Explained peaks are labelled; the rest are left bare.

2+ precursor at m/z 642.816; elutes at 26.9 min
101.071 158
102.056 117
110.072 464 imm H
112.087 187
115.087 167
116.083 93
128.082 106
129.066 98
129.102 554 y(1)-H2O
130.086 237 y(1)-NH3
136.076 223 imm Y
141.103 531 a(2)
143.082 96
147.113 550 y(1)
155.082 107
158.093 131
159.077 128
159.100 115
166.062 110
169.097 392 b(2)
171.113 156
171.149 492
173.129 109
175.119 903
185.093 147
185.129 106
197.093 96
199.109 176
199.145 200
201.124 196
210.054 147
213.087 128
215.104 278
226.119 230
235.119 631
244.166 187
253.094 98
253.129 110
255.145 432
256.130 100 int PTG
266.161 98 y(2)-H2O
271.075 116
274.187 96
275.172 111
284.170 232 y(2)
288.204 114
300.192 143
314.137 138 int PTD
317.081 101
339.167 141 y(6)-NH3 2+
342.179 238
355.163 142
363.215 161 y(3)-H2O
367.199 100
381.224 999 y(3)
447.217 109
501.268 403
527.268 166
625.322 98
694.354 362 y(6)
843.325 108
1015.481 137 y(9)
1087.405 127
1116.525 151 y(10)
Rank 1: APTGTYPTDPHK
Chance of being right: 99%
Modifications: none | Monoisotopic mass: 1283.6146 Da | Share of listed intensity explained: 39% | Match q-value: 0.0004 | Source protein: Histidine acid phosphatase (pho-14, O17373) | Protein positions: 66-77 | Species: Caenorhabditis elegans | Observed mass: 1283.617 Da

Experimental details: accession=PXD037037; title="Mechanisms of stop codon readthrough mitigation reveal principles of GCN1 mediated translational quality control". Species listed for the study: Caenorhabditis elegans and Homo sapiens. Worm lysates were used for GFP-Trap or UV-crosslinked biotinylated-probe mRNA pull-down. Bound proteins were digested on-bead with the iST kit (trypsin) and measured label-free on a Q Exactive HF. Digested with trypsin. MS instrument: Q Exactive HF | fragmentation: HCD.